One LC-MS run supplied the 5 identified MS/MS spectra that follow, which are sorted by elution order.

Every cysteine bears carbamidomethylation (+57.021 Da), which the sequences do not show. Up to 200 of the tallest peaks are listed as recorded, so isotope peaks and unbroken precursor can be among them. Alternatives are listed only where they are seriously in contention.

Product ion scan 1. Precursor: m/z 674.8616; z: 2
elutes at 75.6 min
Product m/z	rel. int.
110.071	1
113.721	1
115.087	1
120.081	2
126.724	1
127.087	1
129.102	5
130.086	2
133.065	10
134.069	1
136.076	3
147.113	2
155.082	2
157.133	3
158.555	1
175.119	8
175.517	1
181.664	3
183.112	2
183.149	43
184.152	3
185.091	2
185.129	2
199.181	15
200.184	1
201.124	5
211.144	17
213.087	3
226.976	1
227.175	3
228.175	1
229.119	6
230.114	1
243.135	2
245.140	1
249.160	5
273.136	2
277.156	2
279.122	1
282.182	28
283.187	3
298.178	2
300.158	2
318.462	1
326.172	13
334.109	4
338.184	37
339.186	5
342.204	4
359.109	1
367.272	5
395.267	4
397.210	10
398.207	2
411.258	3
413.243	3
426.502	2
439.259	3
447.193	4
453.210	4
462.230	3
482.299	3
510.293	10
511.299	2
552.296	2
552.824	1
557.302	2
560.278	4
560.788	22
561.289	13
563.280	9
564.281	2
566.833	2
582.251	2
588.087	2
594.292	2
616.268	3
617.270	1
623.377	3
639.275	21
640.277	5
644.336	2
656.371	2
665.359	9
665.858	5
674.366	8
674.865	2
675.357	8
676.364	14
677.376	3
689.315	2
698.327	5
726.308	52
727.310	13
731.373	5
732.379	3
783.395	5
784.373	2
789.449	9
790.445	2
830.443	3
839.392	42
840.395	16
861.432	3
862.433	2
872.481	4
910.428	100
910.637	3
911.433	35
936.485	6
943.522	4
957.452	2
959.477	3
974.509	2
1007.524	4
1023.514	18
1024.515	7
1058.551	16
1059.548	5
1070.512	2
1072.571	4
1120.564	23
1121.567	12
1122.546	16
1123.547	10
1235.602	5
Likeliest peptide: IIDAM(ox)ILTTGER
Assignment confidence: 0.90
PTMs: oxidation on M5
Mass error: +1.4 ppm
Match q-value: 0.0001
Precursor neutral mass: 1347.709 Da
Fragment assignments:
1122.546 y10
1058.551 y10-CH4SO
199.181 a2
1123.547 y10 iso1
789.449 y7
563.280 y5
175.119 y1
936.485 y8
1059.548 y10-CH4SO iso1
872.481 y8-CH4SO
1007.524 y9
342.204 b3
943.522 y9-CH4SO
560.278 b5
227.175 b2
413.243 b4
462.230 y4
564.281 y5 iso1
674.865 precursor++
790.445 y7 iso1
200.184 a2 iso1
Probably co-isolated: IDPIALSGEDYR, 2+, precursor 674.84. Ions: b2 229.119, b3 326.172, y2 338.184, b4 439.259, y3 453.210, b5 510.293, y4 582.251, b6 623.377, y5 639.275, y6 726.308, y7 839.392, y8 910.428, y9 1023.514, y10 1120.564, y11 1235.602

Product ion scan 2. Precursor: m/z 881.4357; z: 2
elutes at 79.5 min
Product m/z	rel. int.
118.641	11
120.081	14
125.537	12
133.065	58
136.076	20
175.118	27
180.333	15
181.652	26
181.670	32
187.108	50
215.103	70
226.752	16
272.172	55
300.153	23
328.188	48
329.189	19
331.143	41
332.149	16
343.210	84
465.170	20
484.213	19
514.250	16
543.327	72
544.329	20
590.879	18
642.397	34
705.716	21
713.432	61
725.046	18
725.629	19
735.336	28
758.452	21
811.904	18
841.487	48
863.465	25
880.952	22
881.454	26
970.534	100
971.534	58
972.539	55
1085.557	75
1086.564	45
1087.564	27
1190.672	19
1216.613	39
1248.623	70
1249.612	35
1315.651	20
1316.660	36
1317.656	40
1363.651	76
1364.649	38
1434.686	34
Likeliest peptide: DVLADYDEQAVTVAPR
Assignment confidence: 0.99
PTMs: none
Mass error: -0.7 ppm
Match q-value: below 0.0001
Precursor neutral mass: 1760.857 Da
Fragment assignments:
970.534 y9
343.210 y3
1363.651 y12
1085.557 y10
543.327 y5
215.103 b2
1248.623 y11
713.432 y7
971.534 y9 iso1
272.172 y2
972.539 y9 iso2
187.108 a2
328.188 b3
841.487 y8
1086.564 y10 iso1
1364.649 y12 iso1
642.397 y6
1434.686 y13
175.118 y1
1087.564 y10 iso2
300.153 LAD internal
136.076 imm(Y)
544.329 y5 iso1
329.189 b3 iso1
514.250 b5

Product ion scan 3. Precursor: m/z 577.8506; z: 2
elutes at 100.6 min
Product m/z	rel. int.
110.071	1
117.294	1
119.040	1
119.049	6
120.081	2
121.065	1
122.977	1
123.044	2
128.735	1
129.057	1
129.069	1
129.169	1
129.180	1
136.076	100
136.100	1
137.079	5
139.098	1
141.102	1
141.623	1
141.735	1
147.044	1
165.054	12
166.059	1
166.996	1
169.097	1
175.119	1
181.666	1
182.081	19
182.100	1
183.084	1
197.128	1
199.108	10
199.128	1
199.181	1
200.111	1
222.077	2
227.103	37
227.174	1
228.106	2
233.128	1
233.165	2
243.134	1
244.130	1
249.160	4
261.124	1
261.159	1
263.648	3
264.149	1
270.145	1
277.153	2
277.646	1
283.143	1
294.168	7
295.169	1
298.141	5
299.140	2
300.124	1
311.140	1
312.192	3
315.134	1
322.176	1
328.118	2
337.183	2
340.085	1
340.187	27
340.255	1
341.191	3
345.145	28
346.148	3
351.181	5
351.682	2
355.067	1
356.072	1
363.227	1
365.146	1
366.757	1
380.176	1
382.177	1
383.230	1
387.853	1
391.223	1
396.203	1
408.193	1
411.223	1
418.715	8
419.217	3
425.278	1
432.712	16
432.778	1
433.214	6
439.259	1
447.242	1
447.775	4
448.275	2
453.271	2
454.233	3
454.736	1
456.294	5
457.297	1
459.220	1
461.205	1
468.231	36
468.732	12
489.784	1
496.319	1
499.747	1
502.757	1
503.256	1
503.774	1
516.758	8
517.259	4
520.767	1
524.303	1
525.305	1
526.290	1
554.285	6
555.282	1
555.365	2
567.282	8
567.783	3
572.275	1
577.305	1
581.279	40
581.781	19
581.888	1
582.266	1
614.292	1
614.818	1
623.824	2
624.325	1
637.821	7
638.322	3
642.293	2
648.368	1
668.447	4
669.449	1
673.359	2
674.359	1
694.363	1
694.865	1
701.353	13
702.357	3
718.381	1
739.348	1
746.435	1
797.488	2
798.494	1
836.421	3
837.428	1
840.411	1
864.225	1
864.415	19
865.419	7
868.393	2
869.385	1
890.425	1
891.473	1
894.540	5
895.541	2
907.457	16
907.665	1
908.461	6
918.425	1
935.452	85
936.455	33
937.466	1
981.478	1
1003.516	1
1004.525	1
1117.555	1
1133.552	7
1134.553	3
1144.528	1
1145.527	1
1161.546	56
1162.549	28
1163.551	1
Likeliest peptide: IFPELVPALR
Assignment confidence: 0.90
PTMs: none
Mass error: +0.6 ppm
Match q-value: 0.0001
Precursor neutral mass: 1153.687 Da
Fragment assignments:
456.294 y4
894.540 y8
447.775 y8++
668.447 y6
895.541 y8 iso1
120.081 imm(F)
448.275 y8++ iso1
797.488 y7
233.165 a2
555.365 y5
669.449 y6 iso1
457.297 y4 iso1
175.119 y1
261.159 b2
798.494 y7 iso1

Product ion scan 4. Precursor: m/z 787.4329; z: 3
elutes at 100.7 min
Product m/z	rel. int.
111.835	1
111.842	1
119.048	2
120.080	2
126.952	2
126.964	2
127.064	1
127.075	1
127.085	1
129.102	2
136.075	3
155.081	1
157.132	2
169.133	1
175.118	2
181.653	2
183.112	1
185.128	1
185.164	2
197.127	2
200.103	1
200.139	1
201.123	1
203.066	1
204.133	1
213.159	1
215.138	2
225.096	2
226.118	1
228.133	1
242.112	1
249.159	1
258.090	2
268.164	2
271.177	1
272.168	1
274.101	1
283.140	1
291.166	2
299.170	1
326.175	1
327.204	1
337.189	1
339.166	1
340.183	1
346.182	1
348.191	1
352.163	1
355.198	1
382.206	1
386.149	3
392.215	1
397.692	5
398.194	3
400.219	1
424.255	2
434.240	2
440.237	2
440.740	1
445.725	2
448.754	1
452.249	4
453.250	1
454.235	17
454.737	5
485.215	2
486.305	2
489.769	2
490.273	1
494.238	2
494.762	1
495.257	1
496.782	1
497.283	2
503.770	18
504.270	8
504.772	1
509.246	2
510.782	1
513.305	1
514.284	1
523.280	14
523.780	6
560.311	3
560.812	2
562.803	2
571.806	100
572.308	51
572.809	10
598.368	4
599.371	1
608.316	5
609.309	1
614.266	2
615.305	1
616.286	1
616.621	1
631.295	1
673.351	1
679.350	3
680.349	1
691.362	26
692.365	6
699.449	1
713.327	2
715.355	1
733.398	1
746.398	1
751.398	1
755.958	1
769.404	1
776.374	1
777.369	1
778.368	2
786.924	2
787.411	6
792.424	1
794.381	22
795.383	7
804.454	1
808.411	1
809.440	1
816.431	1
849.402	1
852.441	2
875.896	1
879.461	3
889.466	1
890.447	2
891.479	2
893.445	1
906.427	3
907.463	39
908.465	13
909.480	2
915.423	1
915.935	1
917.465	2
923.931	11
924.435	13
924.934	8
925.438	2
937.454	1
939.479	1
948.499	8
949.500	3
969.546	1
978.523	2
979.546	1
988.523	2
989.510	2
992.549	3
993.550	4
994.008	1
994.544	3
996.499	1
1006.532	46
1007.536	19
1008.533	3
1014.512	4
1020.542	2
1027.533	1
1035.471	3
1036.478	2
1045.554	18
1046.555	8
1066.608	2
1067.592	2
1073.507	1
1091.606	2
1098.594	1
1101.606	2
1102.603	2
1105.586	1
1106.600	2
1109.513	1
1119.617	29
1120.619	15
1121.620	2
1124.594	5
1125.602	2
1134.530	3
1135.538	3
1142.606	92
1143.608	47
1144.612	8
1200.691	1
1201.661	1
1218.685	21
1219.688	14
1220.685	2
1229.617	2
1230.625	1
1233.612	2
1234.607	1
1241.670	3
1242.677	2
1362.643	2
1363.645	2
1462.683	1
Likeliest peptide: SHGLNVADLVLVPPGSIPTTTSGK
Assignment confidence: 0.99
PTMs: none
Mass error: +0.9 ppm
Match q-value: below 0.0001
Precursor neutral mass: 2359.277 Da
Fragment assignments:
571.806 y12++
1142.606 y12
572.308 y12++ iso1
1143.608 y12 iso1
1006.532 b10
907.463 b9
1119.617 b11
691.362 y7
794.381 b8
1218.685 b12
1007.536 b10 iso1
1045.554 y11
503.770 b10++
454.235 b9++
1120.619 b11 iso1
1219.688 b12 iso1
523.280 y11++
908.465 b9 iso1
572.809 y12++ iso2
504.270 b10++ iso1
1144.612 y12 iso2
948.499 y10
1046.555 y11 iso1
795.383 b8 iso1
692.365 y7 iso1
523.780 y11++ iso1
454.737 b9++ iso1
608.316 b6
1124.594 y12-H2O
397.692 b8++
452.249 PPGSI internal
1241.670 y13
949.500 y10 iso1
679.350 b7
560.311 b11++
1008.533 b10 iso2
398.194 b8++ iso1
185.164 LV-CO internal
197.127 VP internal
1101.606 b11-H2O
988.523 b10-H2O
562.803 y12-H2O++
509.246 b5
1121.620 b11 iso2
1220.685 b12 iso2
891.479 y9
1125.602 y12-H2O iso1
1242.677 y13 iso1
989.510 b10-NH3
291.166 y3
560.812 b11++ iso1
225.096 b2
1102.603 b11-H2O iso1
129.102 y1-H2O
445.725 b9-NH3++
200.139 LN-CO internal
327.204 LNV internal
804.454 y8
1201.661 b12-NH3
673.351 y7-H2O
355.198 PGSI internal
776.374 b8-H2O
242.112 PGS internal
213.159 LV internal
155.081 PG internal
504.772 b10++ iso2
495.257 b10-NH3++
1027.533 y11-H2O
453.250 PPGSI internal iso1
1098.594 b23-H2O++
340.183 b7++
204.133 y2
346.182 y7++
201.123 SI internal
392.215 y4
680.349 b7 iso1
228.133 LN internal
169.133 VP-CO internal
494.762 b10-H2O++
127.085 PG-CO internal
339.166 PPGS internal
183.112 SI-H2O internal
Probably co-isolated: LTAAGVPCQVEVVEGAFHGFDR, 3+, precursor 787.05. Ions: y1 175.118, b2 215.138, y4 494.238, b6 513.305, y5 631.295, y6 778.368, y7 849.402, y8 906.427, y9 1035.471, y10 1134.530, y12 1362.643

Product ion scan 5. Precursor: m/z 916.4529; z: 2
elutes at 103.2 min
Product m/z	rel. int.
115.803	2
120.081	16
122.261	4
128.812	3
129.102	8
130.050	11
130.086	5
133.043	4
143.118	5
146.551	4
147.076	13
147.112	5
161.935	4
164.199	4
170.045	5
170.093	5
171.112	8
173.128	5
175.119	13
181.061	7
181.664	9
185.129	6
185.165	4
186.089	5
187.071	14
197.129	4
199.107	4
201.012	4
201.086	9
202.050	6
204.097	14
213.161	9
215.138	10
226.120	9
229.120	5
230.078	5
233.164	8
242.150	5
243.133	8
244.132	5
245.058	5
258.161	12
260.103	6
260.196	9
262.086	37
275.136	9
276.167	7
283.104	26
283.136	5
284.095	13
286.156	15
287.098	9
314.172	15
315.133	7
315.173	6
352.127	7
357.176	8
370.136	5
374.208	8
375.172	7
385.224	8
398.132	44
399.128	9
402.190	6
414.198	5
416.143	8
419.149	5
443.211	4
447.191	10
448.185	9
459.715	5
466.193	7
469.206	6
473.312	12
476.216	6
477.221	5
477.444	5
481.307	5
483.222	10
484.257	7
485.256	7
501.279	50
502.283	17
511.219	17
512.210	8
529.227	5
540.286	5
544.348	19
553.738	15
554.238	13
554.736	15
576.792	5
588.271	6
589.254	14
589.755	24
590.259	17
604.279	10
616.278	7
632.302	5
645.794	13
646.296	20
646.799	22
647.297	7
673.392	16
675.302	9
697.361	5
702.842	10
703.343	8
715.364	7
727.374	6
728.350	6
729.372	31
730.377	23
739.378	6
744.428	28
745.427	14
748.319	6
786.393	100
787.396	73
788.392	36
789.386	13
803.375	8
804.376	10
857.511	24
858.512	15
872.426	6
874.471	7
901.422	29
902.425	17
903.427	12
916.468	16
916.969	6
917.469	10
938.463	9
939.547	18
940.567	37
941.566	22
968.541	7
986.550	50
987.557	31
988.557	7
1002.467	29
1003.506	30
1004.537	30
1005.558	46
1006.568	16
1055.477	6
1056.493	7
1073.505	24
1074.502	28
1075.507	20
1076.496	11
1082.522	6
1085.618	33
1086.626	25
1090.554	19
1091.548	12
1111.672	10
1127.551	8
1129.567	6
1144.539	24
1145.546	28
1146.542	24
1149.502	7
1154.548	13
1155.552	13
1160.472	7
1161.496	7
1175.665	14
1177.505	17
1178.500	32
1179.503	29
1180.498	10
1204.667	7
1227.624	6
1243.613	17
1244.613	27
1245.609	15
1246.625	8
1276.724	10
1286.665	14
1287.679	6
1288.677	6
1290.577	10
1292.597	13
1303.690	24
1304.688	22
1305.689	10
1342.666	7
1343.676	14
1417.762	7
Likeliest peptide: EGNEPYGVEWTKPVAR
Assignment confidence: 0.90
PTMs: none
Mass error: +0.6 ppm
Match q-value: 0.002
Precursor neutral mass: 1830.891 Da
Fragment assignments:
986.550 y8
1085.618 y9
987.557 y8 iso1
283.104 b3-H2O
1086.626 y9 iso1
857.511 y7
858.512 y7 iso1
187.071 b2
175.119 y1
284.095 b3-NH3
1161.496 b10
485.256 y8-NH3++
988.557 y8 iso2
968.541 y8-H2O
1288.677 y11-NH3
Probably co-isolated: NM(ox)ITGAAQMDGAILVVAATDGPMPQTR, 3+, precursor 915.78. Ions: b2 262.086, y2 276.167, b3 375.172, y4 501.279, b6 604.279, y6 729.372, y7 786.393, b8 803.375, y8 901.422, b12 1177.505, y12 1243.613

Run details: The sample comes from Mycobacterium tuberculosis H37Rv. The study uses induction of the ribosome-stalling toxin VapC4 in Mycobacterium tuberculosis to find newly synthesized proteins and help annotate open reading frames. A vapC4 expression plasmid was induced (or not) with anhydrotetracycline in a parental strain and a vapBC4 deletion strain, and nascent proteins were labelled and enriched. Proteins were proteolysed with trypsin. Analysis was carried out on Orbitrap Eclipse.